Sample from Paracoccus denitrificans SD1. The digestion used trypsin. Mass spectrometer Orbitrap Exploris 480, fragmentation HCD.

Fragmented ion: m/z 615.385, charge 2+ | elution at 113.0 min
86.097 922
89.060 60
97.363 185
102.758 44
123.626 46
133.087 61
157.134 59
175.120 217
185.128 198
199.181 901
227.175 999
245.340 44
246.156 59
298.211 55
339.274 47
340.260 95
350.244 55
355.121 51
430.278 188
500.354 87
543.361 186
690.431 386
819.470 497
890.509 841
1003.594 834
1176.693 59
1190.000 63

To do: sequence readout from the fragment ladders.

From precursor m/z 615.385 and charge 2+, the neutral mass comes to 1228.755 Da.

We read the y series from the C-terminus, starting from water plus a proton (19.018):
y1 175.120: +156.102 = R
y2 246.156: +71.036 = A
y4 430.278: +184.122 = a gap, perhaps A + L/I
y5 543.361: +113.083 = L/I
y6 690.431: +147.070 = F
y7 819.470: +129.039 = E
y8 890.509: +71.039 = A
y9 1003.594: +113.085 = L/I
The gap from the last y ion to the whole peptide (MH+) is 226.17, which corresponds to a gap consistent with L/I + L/I

The b ions, taken from the N-terminus, build up from a proton (1.007):
b2 227.175: +226.168 = a gap consistent with L/I + L/I
b3 340.260: +113.085 = L/I

Sequence with mass gaps: (226.168 Da)LAEFL(184.122 Da)AR. L = Leu or Ile.

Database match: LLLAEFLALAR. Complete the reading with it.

- LL: calculated 226.168, observed 226.168
- AL: calculated 184.121, observed 184.122
Calculated mass 1228.754 Da; observed 1228.755 Da.

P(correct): 99%
Peak labels: 86.097 is Imm-L/I | 157.134 is internal LA-CO | 175.120 is y1 | 185.128 is internal LA | 199.181 is a2 | 227.175 is b2 | 246.156 is y2 | 298.211 is internal LLA | 340.260 is b3 | 430.278 is y4 | 543.361 is y5 | 690.431 is y6 | 819.470 is y7 | 890.509 is y8 | 1003.594 is y9